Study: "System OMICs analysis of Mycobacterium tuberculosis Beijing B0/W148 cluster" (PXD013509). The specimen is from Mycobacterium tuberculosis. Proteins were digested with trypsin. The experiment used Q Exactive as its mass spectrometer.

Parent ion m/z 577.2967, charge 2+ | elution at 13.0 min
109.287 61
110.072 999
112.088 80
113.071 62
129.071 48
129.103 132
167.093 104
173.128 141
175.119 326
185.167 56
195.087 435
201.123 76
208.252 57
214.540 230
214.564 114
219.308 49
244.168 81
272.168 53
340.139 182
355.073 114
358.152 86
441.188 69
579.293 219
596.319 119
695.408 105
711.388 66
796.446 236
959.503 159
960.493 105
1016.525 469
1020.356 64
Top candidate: HGYTVAVHNR 99%
Molecular formula: C50H76N18O14 | Monoisotopic mass: 1152.5788 Da | Precursor error: +0.0 ppm | Bonds covered: 6 of 9 | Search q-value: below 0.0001 | Measured neutral mass: 1152.579 Da | Order taken from the database: A6-N9
Fragment matches:
- Imm-H, 110.07
- Imm-R-NH3, 112.09
- a2, 167.09
- internal TV-CO, 173.13
- y1, 175.12
- b2, 195.09
- internal TV, 201.12
- b3-H2O, 340.14
- b3, 358.15
- b4-H2O, 441.19
- y5-NH3, 579.29
- y5, 596.32
- y6, 695.41
- y7, 796.45
- y8, 959.50
- y9, 1016.53